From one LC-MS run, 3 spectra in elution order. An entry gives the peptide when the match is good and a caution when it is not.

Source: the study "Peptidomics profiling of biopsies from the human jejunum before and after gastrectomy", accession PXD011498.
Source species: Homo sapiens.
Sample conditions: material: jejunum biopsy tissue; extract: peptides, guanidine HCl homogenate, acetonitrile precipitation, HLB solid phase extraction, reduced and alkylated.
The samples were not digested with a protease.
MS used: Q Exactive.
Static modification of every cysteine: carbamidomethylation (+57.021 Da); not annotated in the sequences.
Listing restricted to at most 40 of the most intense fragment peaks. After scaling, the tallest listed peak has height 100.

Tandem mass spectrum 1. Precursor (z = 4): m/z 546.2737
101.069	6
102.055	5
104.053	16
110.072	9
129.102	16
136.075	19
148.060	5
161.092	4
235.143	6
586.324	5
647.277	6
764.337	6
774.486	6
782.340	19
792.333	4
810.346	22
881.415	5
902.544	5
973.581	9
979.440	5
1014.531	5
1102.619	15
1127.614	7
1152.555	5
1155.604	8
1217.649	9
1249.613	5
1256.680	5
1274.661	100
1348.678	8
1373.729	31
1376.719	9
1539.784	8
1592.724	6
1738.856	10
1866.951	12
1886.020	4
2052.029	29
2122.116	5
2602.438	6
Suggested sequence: KMDKVDSKTDKTADGFAVPE
Certainty: outside chance
Also possible: TIPNGHNSSLPMVFQDLPNT [outside chance]
Another sequence also explains some of the peaks.
Peak annotations (first sequence): 148.060 is y1, 102.055 is E immonium, 104.053 is M immonium

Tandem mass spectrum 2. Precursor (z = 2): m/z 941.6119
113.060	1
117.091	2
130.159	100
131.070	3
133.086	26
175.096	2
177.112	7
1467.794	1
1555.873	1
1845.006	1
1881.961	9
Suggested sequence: none found

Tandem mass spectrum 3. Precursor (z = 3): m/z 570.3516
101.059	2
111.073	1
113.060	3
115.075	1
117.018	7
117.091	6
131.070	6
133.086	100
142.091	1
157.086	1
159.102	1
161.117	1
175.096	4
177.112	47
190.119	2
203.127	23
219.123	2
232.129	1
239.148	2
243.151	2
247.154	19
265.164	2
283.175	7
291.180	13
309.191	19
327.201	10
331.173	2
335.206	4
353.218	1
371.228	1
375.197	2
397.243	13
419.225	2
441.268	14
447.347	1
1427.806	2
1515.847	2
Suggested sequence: not identified